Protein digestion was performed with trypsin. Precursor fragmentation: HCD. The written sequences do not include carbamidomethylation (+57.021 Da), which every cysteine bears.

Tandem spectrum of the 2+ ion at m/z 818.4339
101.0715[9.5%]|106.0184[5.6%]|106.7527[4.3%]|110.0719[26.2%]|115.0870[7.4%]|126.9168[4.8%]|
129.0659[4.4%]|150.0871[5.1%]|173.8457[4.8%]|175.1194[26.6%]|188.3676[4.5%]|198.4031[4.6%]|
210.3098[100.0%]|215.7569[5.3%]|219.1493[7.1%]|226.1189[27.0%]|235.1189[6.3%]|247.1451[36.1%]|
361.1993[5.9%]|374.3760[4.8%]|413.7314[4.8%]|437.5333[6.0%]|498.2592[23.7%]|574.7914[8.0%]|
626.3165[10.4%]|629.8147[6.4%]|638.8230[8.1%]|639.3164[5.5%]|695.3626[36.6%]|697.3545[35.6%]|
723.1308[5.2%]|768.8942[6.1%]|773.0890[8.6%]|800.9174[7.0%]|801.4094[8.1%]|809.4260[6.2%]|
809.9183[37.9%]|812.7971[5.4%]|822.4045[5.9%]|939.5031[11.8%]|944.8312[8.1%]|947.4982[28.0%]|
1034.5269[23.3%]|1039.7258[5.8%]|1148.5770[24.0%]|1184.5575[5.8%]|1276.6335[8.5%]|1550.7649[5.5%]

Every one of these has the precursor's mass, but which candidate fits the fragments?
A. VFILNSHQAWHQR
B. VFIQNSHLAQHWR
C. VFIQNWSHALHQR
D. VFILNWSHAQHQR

VFIQNSHLAQHWR, candidate B.

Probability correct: 99%
Identified fragments: 101.0715 (imm(Q)), 110.0719 (imm(H)), 175.1194 (y1+), 219.1493 (a2+), 247.1451 (b2+), 361.1993 (y2+), 498.2592 (y3+), 574.7914 (y9++), 626.3165 (y4+), 638.8230 (y10++), 695.3626 (y11++), 697.3545 (y5+), 768.8942 (y12++), 809.4260 (prec-H2O++), 809.9183 (prec-NH3++), 939.5031 (b8+), 947.4982 (y7+), 1034.5269 (y8+), 1148.5770 (y9+), 1276.6335 (y10+)